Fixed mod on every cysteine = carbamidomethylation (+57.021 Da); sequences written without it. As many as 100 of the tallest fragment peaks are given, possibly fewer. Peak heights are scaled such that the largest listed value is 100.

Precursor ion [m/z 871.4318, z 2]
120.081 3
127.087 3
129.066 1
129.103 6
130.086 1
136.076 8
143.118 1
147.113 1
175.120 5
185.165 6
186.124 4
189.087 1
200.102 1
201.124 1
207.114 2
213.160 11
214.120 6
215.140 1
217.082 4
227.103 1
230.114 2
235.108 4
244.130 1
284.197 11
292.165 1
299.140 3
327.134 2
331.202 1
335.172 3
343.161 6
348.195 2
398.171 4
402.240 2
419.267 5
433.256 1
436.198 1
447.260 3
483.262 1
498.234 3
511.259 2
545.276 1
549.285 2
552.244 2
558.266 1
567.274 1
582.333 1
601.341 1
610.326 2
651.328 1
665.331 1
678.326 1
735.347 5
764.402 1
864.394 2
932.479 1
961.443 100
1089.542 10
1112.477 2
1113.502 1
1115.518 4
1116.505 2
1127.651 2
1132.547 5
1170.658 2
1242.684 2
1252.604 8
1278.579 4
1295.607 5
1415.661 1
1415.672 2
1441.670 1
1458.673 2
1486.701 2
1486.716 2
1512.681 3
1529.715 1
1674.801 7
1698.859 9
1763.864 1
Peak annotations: y1 = 175.120; y3 = 436.198; y4 = 549.285; y5 = 678.326; y6 = 735.347; y7 = 864.394; y8 = 961.443; y9 = 1132.547; y10 = 1295.607; y11 = 1458.673; y12 = 1529.715; b2 = 213.160; b3 = 284.197; b4 = 447.260; b5 = 610.326; y9-NH3 = 1115.518; y9-NH3++ = 558.266; y10-NH3 = 1278.579; y12-NH3 = 1512.681; b6-NH3 = 764.402; a2 = 185.165; a4 = 419.267; a5 = 582.333; internal AY-CO = 207.114; internal PE = 227.103; internal AY = 235.108; internal YY-CO = 299.140; internal YY = 327.134; internal YK[+43.0058] = 335.172; internal LAY = 348.195; internal AYY = 398.171; internal YYK[+43.0058] = 498.234; internal LAYY = 511.259; imm. Y = 136.076
Proposed peptide: VLAYYK[+43.0058]PEGELCTR - strong
Chemical formula: C77H120N20O24S | Calculated mass: 1740.8505 Da | Precursor error: -0.8 ppm | Matched intensity: 65% | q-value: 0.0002

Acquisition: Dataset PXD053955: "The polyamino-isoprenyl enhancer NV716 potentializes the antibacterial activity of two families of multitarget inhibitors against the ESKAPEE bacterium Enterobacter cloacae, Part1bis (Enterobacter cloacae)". Organism of origin: Enterobacter cloacae. Recorded for this sample: strain: ATCC 23355; material: cell lysate; extract: streptavidin enrichment of click-labelled proteins. The sample was digested using trypsin. The experiment used Q Exactive Plus as its mass spectrometer. The peak lists were processed by MaxQuant, which moves fragments of known charge to their 1+ m/z.